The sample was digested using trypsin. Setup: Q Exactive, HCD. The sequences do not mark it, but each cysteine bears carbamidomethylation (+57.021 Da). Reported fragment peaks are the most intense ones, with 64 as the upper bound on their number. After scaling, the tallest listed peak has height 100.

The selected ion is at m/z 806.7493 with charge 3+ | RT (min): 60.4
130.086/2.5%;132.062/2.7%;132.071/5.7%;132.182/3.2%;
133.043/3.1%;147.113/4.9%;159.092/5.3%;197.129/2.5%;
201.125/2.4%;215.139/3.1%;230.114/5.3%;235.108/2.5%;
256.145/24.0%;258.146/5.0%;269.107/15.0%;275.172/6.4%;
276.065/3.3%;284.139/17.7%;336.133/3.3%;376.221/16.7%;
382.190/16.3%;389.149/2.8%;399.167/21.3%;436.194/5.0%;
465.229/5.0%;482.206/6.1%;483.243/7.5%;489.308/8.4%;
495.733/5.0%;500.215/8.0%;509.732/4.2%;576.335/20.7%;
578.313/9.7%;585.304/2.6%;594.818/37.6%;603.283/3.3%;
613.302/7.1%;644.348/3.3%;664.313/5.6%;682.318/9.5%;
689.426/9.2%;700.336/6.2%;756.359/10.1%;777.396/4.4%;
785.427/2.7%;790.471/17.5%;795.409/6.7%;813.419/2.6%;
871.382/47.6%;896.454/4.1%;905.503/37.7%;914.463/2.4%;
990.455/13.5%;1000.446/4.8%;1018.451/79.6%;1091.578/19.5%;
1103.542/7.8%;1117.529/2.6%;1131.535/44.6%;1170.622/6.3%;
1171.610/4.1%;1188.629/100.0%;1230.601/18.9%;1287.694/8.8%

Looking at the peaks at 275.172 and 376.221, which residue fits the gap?
Measured gap 101.049 versus residue mass 101.048: a match to threonine (T).

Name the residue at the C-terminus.
The residue is lysine (K).

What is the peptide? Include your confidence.
MHITLCDFIVPWDTLSITQK
Certainty: confident

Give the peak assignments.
[(147.113, "y1"), (275.172, "y2"), (376.221, "y3"), (489.308, "y4"), (576.335, "y5"), (689.426, "y6"), (790.471, "y7"), (905.503, "y8"), (1091.578, "y9"), (1188.629, "y10"), (594.818, "y10²⁺"), (1287.694, "y11"), (644.348, "y11²⁺"), (269.107, "b2"), (382.190, "b3"), (483.243, "b4"), (756.359, "b6"), (871.382, "b7"), (436.194, "b7²⁺"), (1018.451, "b8"), (509.732, "b8²⁺"), (1131.535, "b9"), (1230.601, "b10"), (130.086, "y1-NH3"), (258.146, "y2-NH3"), (1170.622, "y10-H2O"), (1171.610, "y10-NH3"), (465.229, "b4-H2O"), (578.313, "b5-H2O"), (1000.446, "b8-H2O"), (990.455, "a8"), (1103.542, "a9"), (197.129, "int VP"), (201.125, "int LS"), (215.139, "int IT"), (230.114, "int TQ"), (256.145, "int PW-CO"), (276.065, "int CD"), (284.139, "int PW"), (389.149, "int LCD"), (399.167, "int PWD"), (500.215, "int PWDT"), (613.302, "int PWDTL"), (700.336, "int PWDTLS"), (133.043, "Imm-C(cam)"), (159.092, "Imm-W")]

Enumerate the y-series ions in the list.
y1, y2, y3, y4, y5, y6, y7, y8, y9, y10 and y11.

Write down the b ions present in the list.
b2, b3, b4, b6, b7, b8, b9 and b10.

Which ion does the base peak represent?
Assignment for m/z 1188.629: y10, i.e. the last 10 residues (PWDTLSITQK), charge 1+.

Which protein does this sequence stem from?
Metalloproteinase inhibitor 2 (Timp2, P25785), residues 122 to 141.